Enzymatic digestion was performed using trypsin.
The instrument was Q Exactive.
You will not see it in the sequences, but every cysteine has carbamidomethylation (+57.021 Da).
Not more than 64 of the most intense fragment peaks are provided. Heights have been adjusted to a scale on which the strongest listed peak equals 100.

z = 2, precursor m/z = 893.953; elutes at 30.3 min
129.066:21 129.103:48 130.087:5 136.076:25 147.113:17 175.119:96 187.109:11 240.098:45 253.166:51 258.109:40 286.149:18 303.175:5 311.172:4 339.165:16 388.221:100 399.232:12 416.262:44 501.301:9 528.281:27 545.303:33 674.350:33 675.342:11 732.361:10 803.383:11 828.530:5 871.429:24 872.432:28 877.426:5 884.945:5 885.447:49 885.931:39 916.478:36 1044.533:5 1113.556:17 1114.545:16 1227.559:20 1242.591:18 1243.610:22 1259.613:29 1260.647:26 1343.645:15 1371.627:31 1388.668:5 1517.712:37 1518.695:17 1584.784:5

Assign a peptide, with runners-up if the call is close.
LREETNQLEEELGAR 99%

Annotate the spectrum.
129.066 internal GA, 175.119 y1, 253.166 b2-NH3, 286.149 y3-NH3, 303.175 y3, 399.232 b3, 416.262 y4, 528.281 b4, 545.303 y5, 674.350 y6, 803.383 y7, 871.429 b7, 884.945 prec-H2O 2+, 885.447 prec-NH3 2+, 916.478 y8, 1044.533 y9, 1113.556 b9, 1242.591 b10, 1259.613 y11, 1343.645 a11, 1371.627 b11, 1388.668 y12, 1517.712 y13